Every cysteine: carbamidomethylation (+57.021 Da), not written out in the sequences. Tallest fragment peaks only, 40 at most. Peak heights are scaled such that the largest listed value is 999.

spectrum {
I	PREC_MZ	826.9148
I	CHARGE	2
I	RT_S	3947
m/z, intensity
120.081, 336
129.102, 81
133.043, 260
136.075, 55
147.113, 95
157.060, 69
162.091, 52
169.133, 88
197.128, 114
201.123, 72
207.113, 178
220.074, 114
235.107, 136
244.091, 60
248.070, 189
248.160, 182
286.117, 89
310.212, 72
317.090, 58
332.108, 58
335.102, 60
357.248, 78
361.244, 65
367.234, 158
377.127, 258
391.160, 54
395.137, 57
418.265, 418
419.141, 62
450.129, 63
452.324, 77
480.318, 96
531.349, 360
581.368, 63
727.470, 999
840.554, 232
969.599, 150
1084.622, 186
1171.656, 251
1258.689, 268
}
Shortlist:
- FSCSSDELPVLGLTK [firm]
Theoretical neutral mass: 1651.8127 Da
Share of listed intensity explained: 90%
Cleavages seen: 12 of 14
From protein: Galectin-3-binding protein (LGALS3BP, Q08380)
Protein's organism: Homo sapiens
Measured neutral mass: 1651.815 Da
Cleavage: one end was not made by the enzyme
Order not shown by the fragments: F1-S2, P9-V10
Peaks accounted for:
ion	m/z
imm(F)	120.08
y1-H2O	129.10
imm(C(cam))	133.04
y1	147.11
int. PV-CO	169.13
int. PV	197.13
a2	207.11
int. SC-CO	220.07
b2	235.11
int. SC	248.07
y2	248.16
int. LPV	310.21
int. SCS-H2O	317.09
int. SDE	332.11
int. SCS	335.10
y3	361.24
int. PVLG	367.23
b3-H2O	377.13
b3	395.14
y4	418.27
int. SSDE	419.14
int. CSSD	450.13
int. PVLGL	480.32
y5	531.35
int. PVLGLT	581.37
y7	727.47
y8	840.55
y9	969.60
y10	1084.62
y11	1171.66
y12	1258.69

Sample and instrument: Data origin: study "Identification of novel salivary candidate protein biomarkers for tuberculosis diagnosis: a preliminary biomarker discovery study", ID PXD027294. Origin (species): Homo sapiens. Salivary proteins methanol/chloroform precipitated, FASP trypsin digestion, C18 desalting; nanoLC C18 (60 min 6-40% acetonitrile gradient) on Q Exactive Orbitrap, top-10 data-dependent acquisition, positive mode. Digest: trypsin. Run on Q Exactive, fragmented with HCD.